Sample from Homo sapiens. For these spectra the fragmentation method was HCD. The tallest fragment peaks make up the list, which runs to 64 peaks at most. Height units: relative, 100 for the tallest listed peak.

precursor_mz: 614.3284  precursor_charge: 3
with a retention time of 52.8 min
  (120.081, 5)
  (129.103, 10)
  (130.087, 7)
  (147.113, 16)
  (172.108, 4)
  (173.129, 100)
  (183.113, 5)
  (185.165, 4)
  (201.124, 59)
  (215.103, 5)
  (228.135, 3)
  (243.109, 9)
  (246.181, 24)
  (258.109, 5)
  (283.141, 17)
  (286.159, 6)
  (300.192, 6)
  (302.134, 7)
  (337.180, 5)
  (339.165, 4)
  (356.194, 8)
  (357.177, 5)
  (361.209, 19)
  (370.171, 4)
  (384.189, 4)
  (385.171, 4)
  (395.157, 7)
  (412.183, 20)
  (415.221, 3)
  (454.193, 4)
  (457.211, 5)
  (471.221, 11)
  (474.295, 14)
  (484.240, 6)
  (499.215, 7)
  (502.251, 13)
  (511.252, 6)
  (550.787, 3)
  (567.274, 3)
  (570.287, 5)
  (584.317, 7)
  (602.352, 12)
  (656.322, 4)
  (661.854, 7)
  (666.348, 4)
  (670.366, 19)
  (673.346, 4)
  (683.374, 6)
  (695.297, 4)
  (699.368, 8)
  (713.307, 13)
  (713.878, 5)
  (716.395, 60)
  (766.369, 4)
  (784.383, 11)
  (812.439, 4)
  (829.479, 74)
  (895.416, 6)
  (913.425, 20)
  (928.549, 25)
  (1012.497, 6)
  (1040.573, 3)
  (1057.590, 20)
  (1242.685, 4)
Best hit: TVVDSPGQEVLNQLDVK [99%]
Formula: C79H133N21O29; Theoretical neutral mass: 1839.9578 Da; Mass error: +3.0 ppm; Matched intensity: 86%; Bonds covered: 14 of 16; Observed mass: 1839.963 Da
Peak assignments:
  129.103 y1-18
  130.087 y1-17
  147.113 y1
  173.129 a2
  183.113 b2-18
  201.124 b2
  215.103 VD internal
  228.135 LN internal
  243.109 NQ internal
  246.181 y2
  258.109 QE internal
  283.141 PGQ internal
  300.192 b3
  302.134 VDS internal
  339.165 QEV-18 internal
  356.194 LNQ internal
  357.177 QEV internal
  361.209 y3
  370.171 SPGQ internal
  412.183 PGQE internal
  415.221 b4
  471.221 NQLD internal
  474.295 y4
  484.240 b5-18
  502.251 b5
  511.252 PGQEV internal
  602.352 y5
  656.322 b7
  661.854 y12-17^2
  670.366 y12^2
  699.368 y6-17
  713.878 y13^2
  716.395 y6
  766.369 b8-18
  784.383 b8
  829.479 y7
  895.416 b9-18
  913.425 b9
  928.549 y8
  1012.497 b10
  1040.573 y9-17
  1057.590 y9